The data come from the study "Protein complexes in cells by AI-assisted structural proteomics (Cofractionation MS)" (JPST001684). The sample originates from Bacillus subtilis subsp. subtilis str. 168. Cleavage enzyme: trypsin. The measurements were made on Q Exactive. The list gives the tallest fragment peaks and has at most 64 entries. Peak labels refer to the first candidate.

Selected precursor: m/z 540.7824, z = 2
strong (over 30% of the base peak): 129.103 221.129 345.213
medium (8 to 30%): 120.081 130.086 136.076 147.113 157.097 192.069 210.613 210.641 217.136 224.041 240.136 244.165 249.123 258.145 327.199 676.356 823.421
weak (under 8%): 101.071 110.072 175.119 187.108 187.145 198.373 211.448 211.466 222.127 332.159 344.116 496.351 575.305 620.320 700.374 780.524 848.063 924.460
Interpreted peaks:
147.113 y1
345.213 y3
575.305 y5
676.356 y6
823.421 y7
924.460 y8
157.097 b2
258.145 b3
130.086 y1-NH3
240.136 b3-H2O
129.103 a2
221.129 TF-CO internal
249.123 TF internal
120.081 F immonium
Top candidate: GVTFTTEPTK - 0.99
Mods: none
Calculated monoisotopic mass: 1079.5499 Da
Error: +0.3 ppm
Matched intensity: 64%
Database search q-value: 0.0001
Protein: Uncharacterized protein YurT (yurT, O32161)
Location: 96-105